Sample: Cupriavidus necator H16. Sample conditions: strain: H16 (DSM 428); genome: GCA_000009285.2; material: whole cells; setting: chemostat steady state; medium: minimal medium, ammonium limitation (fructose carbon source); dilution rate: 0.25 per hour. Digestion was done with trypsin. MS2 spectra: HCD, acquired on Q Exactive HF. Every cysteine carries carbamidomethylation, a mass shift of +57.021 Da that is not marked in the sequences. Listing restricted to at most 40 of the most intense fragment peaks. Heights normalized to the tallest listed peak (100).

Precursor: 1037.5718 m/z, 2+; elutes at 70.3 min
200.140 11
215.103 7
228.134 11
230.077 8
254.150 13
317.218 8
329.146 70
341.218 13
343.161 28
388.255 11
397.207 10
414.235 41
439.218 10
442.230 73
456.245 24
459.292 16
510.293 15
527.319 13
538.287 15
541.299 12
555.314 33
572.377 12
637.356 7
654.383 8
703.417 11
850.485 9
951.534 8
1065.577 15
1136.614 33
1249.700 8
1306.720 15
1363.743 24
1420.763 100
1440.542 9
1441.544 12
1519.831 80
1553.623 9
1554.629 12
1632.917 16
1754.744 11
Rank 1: VDNLIVGGGIANTFMLAAGLK (confident, 99%)
Theoretical neutral mass: 2073.1292 Da
Precursor mass error: -0.1 ppm
Explained intensity: 87%
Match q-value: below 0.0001
Neutral mass: 2073.129 Da
Assigned peaks: 200.14: int. NL-28, 215.10: b2, 228.13: int. NL, 230.08: int. DN, 317.22: y3, 329.15: b3, 341.22: int. NLI, 343.16: int. DNL, 388.26: y4, 414.24: a4, 442.23: b4, 456.25: int. DNLI, 459.29: y5, 527.32: a5, 538.29: b5-17, 555.31: b5, 572.38: y6, 637.36: b6-17, 654.38: b6, 703.42: y7, 850.49: y8, 951.53: y9, 1065.58: y10, 1136.61: y11, 1249.70: y12, 1306.72: y13, 1363.74: y14, 1420.76: y15, 1519.83: y16, 1632.92: y17